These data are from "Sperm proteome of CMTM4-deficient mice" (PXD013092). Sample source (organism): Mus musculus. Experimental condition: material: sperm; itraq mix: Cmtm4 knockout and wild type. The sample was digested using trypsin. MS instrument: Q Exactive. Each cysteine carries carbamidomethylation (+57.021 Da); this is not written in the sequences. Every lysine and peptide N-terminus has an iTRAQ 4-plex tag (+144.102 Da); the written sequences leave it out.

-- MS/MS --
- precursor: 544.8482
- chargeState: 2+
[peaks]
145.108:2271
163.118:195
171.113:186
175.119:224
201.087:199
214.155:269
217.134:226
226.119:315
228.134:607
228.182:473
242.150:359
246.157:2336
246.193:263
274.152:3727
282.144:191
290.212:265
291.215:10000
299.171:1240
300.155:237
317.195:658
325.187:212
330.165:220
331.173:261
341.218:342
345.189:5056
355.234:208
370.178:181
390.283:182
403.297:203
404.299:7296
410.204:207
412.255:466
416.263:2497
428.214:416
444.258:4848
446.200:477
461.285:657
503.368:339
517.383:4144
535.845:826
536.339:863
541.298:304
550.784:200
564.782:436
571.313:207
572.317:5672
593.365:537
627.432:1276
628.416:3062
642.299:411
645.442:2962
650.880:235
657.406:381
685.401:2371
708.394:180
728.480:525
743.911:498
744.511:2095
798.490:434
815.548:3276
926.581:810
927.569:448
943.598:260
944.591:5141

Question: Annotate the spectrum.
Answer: {"291.215": "y1", "404.299": "y2", "517.383": "y3", "645.442": "y4", "744.511": "y5", "815.548": "y6", "274.152": "b1", "345.189": "b2", "444.258": "b3", "572.317": "b4", "685.401": "b5", "798.490": "b6", "627.432": "y4-H2O", "628.416": "y4-NH3", "246.157": "a1", "317.195": "a2", "416.263": "a3", "657.406": "a5", "535.845": "precursor-H2O++", "536.339": "precursor-NH3++", "171.113": "AV internal", "214.155": "QL-CO internal", "228.134": "VQ internal", "242.150": "QL internal", "299.171": "AVQ internal", "341.218": "VQL internal", "355.234": "QLL internal", "412.255": "AVQL internal", "145.108": "whole tag"}

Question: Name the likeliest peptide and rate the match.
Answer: EAVQLLK (firm, 98%)